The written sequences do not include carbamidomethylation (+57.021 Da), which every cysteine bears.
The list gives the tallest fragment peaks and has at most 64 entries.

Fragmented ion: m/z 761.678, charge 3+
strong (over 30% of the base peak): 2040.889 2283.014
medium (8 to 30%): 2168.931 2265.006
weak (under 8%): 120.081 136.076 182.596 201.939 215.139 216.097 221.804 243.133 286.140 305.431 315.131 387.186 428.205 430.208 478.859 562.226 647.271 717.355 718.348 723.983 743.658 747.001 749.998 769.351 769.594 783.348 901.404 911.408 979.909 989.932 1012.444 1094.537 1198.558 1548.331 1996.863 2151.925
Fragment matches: none
Peptide candidates: none found
Measured neutral mass: 2282.012 Da

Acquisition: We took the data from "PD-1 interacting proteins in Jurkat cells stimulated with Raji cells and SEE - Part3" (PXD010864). The origin of the sample is Homo sapiens. Conditions of this sample: strain: Jurkat T cells with Raji B cells; material: cell lysate; extract: Strep-Tactin affinity purification of PD-1 complexes. Digestion: trypsin. Mass spectrometer used: Orbitrap Fusion Lumos. Processing: isotope clusters collapsed and converted to charge 1; other peaks left as measured.